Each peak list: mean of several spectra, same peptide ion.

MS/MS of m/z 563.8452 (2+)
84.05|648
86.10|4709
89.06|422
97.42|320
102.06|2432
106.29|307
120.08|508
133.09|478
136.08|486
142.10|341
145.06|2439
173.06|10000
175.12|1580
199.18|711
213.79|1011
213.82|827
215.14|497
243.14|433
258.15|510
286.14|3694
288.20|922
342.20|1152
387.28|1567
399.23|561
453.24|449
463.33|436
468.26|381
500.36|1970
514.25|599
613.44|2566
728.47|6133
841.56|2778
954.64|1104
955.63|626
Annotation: 84.05 (E-H2O immonium), 86.10 (L/I immonium), 102.06 (E immonium), 145.06 (a(1)), 173.06 (b(1)), 175.12 (y(1)), 258.15 (a(2)), 286.14 (b(2)), 288.20 (y(2)), 342.20 (internal LLD), 387.28 (y(3)), 399.23 (b(3)), 500.36 (y(4)), 514.25 (b(4)), 613.44 (y(5)), 728.47 (y(6)), 841.56 (y(7)), 954.64 (y(8)), 955.63 (y(8) 13C)
Hits:
1. (carb)-ELLDLLVLR (99%)
Formula: C51H91N13O15
Matched intensity: 86%

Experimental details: Sample origin: Escherichia coli. Which fragmentation method? HCD.